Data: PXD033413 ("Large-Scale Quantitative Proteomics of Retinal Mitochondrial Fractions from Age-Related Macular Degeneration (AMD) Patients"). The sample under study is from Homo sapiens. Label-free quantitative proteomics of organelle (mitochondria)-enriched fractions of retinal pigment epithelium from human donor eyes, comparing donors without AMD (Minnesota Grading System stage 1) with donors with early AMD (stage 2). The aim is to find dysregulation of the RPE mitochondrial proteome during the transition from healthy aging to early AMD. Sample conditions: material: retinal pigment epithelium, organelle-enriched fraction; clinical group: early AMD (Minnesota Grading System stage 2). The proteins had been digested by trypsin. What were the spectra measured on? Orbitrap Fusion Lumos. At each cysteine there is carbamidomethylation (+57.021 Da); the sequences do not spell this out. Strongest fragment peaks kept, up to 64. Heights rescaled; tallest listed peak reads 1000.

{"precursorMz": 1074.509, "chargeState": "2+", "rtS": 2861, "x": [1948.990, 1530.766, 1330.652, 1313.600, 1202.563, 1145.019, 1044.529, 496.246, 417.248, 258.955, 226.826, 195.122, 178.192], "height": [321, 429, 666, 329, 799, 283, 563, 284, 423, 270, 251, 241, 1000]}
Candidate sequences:
  AAAESSTSLQSAGAGGGGVGDLER 0.60
  something else 0.40
Interpreted peaks: 1202.563 y14; 1330.652 y15; 1530.766 y17; 417.248 y3; 1313.600 y15-NH3